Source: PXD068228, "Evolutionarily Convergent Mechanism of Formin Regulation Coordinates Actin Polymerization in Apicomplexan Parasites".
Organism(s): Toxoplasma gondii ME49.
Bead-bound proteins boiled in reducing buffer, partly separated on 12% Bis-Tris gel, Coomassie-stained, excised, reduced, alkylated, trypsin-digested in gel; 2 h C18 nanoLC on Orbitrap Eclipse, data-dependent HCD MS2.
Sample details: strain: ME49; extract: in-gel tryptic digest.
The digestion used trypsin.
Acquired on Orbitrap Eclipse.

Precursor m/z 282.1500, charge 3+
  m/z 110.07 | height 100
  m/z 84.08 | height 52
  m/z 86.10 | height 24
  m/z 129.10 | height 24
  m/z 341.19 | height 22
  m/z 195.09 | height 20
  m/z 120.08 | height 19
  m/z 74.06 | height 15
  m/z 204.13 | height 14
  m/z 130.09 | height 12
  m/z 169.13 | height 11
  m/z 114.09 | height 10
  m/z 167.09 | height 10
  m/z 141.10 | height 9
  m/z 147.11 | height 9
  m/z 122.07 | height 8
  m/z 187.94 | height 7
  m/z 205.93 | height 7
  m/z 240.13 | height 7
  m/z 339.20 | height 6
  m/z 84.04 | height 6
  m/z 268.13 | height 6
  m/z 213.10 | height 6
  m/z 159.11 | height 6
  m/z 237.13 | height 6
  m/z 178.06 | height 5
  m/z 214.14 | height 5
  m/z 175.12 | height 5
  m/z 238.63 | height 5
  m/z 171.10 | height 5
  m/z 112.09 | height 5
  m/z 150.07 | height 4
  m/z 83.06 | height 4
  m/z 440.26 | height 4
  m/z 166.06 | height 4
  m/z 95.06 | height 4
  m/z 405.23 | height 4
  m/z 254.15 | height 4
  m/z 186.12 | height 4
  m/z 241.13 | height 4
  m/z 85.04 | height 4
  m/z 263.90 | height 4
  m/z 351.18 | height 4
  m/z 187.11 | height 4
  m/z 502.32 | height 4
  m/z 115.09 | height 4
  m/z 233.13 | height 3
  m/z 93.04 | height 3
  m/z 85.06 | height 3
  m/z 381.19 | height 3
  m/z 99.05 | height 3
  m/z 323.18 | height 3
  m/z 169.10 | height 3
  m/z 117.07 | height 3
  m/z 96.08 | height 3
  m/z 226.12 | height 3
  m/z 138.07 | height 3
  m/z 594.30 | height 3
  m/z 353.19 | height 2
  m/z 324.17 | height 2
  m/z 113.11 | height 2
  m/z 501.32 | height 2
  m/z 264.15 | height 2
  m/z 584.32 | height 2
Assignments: 74.06 -> y1^2; 84.08 -> imm. K-17; 86.10 -> imm. L/I; 110.07 -> imm. H; 129.10 -> y1-18; 130.09 -> y1-17; 147.11 -> y1; 171.10 -> y3^2; 186.12 -> y2-18; 187.11 -> y2-17; 204.13 -> y2; 233.13 -> a2; 254.15 -> b3-64; 264.15 -> y5^2; 324.17 -> y3-17; 341.19 -> y3; 381.19 -> internal-GSVH; 440.26 -> y4; 584.32 -> y6
Peptide call: M(+15.99)IGSVHGK (almost certain)
Modifications: oxidation on M1
Chemical formula: C35H61N11O11S
Calculated mass: 843.4273 Da
Explained intensity: 55%
Cleavages seen: 6 of 7
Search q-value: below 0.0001
Protein: Eukaryotic porin protein (TGME49_263300, A0A125YUK0)
Location: 192-199
Organism: Toxoplasma gondii